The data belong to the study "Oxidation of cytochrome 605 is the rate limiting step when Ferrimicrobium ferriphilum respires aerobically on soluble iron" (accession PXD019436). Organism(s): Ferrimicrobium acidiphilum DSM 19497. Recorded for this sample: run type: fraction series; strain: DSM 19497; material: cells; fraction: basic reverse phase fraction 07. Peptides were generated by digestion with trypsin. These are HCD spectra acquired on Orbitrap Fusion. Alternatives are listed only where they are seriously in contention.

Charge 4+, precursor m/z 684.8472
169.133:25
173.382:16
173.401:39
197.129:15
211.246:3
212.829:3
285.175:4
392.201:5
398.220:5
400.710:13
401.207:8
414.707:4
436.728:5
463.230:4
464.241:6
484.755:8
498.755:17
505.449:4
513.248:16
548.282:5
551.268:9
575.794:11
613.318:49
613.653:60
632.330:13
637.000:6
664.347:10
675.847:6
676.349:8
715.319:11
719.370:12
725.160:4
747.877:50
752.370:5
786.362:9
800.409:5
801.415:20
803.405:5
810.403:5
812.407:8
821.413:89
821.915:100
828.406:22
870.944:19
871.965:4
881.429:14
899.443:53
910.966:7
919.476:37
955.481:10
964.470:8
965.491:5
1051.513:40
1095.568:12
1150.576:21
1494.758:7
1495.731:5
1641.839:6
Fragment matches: 464.241 y4, 551.268 y5, 664.347 y6, 801.415 y7, 401.207 y7++, 964.470 y8, 1051.513 y9, 1150.576 y10, 575.794 y10++, 632.330 y11++, 675.847 y12++, 719.370 y13++, 1494.758 y14, 747.877 y14++, 1641.839 y15, 821.413 y15++, 870.944 y16++, 919.476 y17++, 613.318 y17+++, 637.000 y18+++, 398.220 b3, 513.248 b4, 715.319 b5, 828.406 b6, 414.707 b6++, 899.443 b7, 498.755 b8++, 1095.568 b9, 548.282 b9++, 392.201 y7-H2O++, 812.407 y15-H2O++, 910.966 y17-NH3++, 810.403 b6-H2O, 881.429 b7-H2O, 800.409 a6, 169.133 int PV-CO, 197.129 int PV, 613.653 y17+++ 13C, 676.349 y12++ 13C, 821.915 y15++ 13C
Putative IDs:
- FLHDW(ox)LAPVFGSSLVSYHLSSTEK (0.90)
Modifications: oxidation on W5
Matched intensity: 85%
Bond coverage: 18 of 23
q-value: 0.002
Source protein: NADH-quinone oxidoreductase subunit L (nuoL, A0A0D8FYQ5)
Taxon: Ferrimicrobium acidiphilum
Neutral mass: 2735.360 Da